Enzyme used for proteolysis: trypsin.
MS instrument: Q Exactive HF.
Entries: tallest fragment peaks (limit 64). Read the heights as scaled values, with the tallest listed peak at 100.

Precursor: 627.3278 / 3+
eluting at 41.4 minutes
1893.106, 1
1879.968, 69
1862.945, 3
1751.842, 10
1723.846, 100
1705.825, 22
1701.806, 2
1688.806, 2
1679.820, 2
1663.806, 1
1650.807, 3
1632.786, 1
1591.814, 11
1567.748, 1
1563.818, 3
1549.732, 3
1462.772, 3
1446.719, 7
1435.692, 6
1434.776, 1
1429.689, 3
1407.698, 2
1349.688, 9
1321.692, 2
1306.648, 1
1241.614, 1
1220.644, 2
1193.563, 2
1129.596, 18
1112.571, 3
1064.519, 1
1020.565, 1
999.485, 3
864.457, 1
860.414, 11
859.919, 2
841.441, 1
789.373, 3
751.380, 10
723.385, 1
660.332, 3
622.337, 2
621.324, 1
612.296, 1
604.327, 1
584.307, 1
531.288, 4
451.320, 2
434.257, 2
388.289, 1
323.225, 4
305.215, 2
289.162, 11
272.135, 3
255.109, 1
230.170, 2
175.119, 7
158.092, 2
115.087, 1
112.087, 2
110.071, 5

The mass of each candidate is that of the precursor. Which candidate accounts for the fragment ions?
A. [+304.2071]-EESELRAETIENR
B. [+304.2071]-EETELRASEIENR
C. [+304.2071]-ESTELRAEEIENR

C - [+304.2071]-ESTELRAEEIENR.

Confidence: 0.99
Peak labels:
- imm(R-NH3), 112.09
- y1-NH3, 158.09
- y1, 175.12
- y2-NH3, 272.14
- y2, 289.16
- whole tag, 305.22
- b1, 434.26
- y4, 531.29
- b3-H2O, 604.33
- prec-H2O 3+, 621.32
- b3, 622.34
- y5, 660.33
- a4, 723.39
- b4, 751.38
- y6, 789.37
- y7, 860.41
- b5, 864.46
- y8-NH3, 999.49
- b6, 1020.57
- y9-NH3, 1112.57
- y9, 1129.60
- b8, 1220.64
- y10-NH3, 1241.61
- a9, 1321.69
- b9, 1349.69
- y12-NH3, 1429.69
- a10, 1434.78
- y12, 1446.72
- b10, 1462.77
- a11, 1563.82
- b11, 1591.81
- prec, 1879.97